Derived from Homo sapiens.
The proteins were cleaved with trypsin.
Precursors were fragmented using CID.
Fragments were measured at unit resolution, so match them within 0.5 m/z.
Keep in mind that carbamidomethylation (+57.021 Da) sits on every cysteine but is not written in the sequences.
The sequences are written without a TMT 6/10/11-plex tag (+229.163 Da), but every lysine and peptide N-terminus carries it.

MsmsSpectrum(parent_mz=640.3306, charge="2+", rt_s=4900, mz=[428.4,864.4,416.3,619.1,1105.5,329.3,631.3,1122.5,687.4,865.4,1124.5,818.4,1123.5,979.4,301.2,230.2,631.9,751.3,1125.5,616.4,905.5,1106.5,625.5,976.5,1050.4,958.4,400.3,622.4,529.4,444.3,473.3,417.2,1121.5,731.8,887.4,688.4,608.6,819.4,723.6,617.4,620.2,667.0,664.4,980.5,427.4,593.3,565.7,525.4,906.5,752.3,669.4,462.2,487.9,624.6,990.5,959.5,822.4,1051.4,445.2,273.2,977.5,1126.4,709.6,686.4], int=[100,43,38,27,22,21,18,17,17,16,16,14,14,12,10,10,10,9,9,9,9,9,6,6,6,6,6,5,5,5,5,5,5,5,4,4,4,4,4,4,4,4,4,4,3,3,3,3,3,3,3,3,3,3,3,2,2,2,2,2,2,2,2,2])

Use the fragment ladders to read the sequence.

The precursor m/z of 640.3306 at charge 2+ translates to a neutral mass of 1278.647 Da.

Reading the y ions from the C-terminus, with water plus a proton (19.018) as the start:
y? 462.2: +443.2 = a stretch that the mass alone does not identify
y? 593.3: +131.1 = M
y? 664.4: +71.1 = A
y? 751.3: +86.9 = S
y? 864.4: +113.1 = L/I
y? 979.4: +115.0 = D
From the last y ion to the intact peptide (MH+): 300.3 = A with the terminal +229.16

Reading the b ions from the N-terminus, with a proton (1.007) as the start:
b1 301.2: +300.2 = A with the terminal +229.16
b2 416.3: +115.1 = D
b3 529.4: +113.1 = L/I
b4 616.4: +87.0 = S
b5 687.4: +71.0 = A
b6 818.4: +131.0 = M
b7 905.5: +87.1 = S
b8 976.5: +71.0 = A
b9 1105.5: +129.0 = E
Taking water and the last b ion from MH+ leaves 156.1 = R

The peptide in the match is ADLSAMSAER, at 1278.644 Da by calculation. Telling L from I takes more than these masses.

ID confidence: very strong
Peak identities:
y4 462.2
y5 593.3
y6 664.4
y7 751.3
y8 864.4
y9 979.4
b1 301.2
b2 416.3
b3 529.4
b4 616.4
b5 687.4
b6 818.4
b7 905.5
b8 976.5
b9 1105.5
b5-H2O 669.4
b7-H2O 887.4
b8-H2O 958.4
a1 273.2
prec-H2O++ 631.3
b2 M+1 417.2
b4 M+1 617.4
b5 M+1 688.4
y7 M+1 752.3
b6 M+1 819.4
y8 M+1 865.4
b7 M+1 906.5
b8-H2O M+1 959.5
b8 M+1 977.5
y9 M+1 980.5
b9 M+1 1106.5